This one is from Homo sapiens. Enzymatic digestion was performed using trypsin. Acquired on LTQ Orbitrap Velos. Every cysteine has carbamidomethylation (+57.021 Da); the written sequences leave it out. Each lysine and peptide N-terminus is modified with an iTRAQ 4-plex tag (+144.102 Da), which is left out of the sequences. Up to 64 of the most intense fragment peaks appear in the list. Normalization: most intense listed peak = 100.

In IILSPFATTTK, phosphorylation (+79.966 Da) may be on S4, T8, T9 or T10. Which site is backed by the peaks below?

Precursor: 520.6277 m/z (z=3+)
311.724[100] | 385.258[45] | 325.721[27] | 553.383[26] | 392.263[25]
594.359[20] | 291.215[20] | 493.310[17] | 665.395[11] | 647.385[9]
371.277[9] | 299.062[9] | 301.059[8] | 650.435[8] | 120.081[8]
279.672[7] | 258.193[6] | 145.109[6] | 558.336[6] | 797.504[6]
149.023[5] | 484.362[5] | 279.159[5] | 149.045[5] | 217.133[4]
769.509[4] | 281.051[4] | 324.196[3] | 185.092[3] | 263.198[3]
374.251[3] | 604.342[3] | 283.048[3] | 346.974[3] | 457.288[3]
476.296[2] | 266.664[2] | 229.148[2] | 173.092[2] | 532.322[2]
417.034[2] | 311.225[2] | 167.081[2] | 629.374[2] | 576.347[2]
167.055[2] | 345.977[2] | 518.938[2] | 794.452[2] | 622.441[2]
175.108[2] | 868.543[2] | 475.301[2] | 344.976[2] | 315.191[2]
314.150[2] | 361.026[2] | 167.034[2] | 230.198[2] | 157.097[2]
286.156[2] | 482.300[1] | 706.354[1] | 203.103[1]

The fragment evidence, y4 at 594.359 and y5 at 665.395, agrees with S4 but not with T8. Modification at S4 explains y3 at 493.310, y4 at 594.359 and y5 at 665.395; modification at T9 does not. y2 at 392.263, y3 at 493.310 and y4 at 594.359 can be matched with the modification on S4, but not with it on T10. S4 carries the modification: IILS[Phospho]PFATTTK.

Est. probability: 0.99
Peaks accounted for: 120.081 -> Imm-F, 145.109 -> intact tag, 230.198 -> a1, 258.193 -> b1, 291.215 -> y1, 324.196 -> y5-18(2+), 371.277 -> b2, 374.251 -> y2-18, 392.263 -> y2, 475.301 -> y3-18, 484.362 -> b3, 493.310 -> y3, 553.383 -> b4-98, 576.347 -> y4-18, 594.359 -> y4, 647.385 -> y5-18, 650.435 -> b5-98, 665.395 -> y5, 794.452 -> y6-18, 797.504 -> b6-98, 868.543 -> b7-98